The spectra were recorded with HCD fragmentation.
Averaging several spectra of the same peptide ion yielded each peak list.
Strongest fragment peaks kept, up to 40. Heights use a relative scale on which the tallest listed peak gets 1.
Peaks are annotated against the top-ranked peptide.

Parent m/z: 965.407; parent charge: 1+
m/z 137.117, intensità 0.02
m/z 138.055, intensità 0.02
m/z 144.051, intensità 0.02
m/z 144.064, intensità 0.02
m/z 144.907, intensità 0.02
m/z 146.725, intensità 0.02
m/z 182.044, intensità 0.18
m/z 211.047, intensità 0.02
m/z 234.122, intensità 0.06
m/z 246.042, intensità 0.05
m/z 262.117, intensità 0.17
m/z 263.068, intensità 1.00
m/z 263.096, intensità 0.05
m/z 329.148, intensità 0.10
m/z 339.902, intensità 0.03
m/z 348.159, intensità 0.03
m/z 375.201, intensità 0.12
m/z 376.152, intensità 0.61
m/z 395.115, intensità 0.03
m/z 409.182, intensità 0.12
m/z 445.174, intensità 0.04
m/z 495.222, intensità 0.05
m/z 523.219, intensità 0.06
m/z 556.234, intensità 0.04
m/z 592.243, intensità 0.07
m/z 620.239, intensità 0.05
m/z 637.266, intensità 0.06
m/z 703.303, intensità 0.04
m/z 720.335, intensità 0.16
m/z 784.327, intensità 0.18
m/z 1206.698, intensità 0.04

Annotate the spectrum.
263.068 = b2, 376.152 = b3, 784.327 = b6, 262.117 = int. FN, 720.335 = b6-64, 375.201 = int. IFN, 409.182 = int. FNF, 329.148 = y2, 523.219 = b4, 234.122 = int. FN-28, 637.266 = b5, 620.239 = b5-17, 495.222 = a4, 348.159 = a3

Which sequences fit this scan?
DM(+15.99)IFNFY (high, 99%)

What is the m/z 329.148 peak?
At m/z 329.148 the ion is y2, which denotes the last 2 residues (FY), charge 1+.

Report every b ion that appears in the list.
b2, b3, b4, b5 and b6.

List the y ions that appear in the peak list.
y2.

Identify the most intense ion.
The peak at m/z 263.068 is the ion b2, which here means the first 2 residues (DM), charge 1+.